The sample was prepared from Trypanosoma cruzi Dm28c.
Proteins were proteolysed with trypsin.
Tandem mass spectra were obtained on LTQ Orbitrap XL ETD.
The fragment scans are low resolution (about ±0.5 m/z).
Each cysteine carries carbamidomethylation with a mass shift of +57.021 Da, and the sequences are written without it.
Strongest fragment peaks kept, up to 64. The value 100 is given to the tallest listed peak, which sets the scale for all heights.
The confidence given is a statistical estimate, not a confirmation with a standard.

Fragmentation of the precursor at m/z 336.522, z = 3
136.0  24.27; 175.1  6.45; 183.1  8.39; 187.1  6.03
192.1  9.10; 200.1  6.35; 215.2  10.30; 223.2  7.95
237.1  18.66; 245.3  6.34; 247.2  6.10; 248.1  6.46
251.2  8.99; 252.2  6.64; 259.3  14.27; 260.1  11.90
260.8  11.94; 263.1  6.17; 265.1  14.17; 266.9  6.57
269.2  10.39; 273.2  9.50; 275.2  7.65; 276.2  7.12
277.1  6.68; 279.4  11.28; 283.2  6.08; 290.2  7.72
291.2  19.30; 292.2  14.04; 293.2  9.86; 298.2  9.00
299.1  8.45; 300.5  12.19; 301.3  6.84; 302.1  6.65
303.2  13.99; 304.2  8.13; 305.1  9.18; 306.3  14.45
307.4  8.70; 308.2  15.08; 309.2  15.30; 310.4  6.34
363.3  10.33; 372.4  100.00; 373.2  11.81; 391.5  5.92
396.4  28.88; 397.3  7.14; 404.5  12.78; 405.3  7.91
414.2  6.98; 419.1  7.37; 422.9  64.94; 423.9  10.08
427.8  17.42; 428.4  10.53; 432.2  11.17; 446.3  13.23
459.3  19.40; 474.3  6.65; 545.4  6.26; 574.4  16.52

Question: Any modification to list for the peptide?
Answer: The answer is no.

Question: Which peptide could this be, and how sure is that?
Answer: YTTPIEKR
Chance of being right: 99%

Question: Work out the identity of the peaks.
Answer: 175.1 y1 | 237.1 a2 | 247.2 b2-H2O | 265.1 b2 | 273.2 y4^2 | 303.2 y2 | 372.4 y6^2 | 422.9 y7^2 | 432.2 y3 | 545.4 y4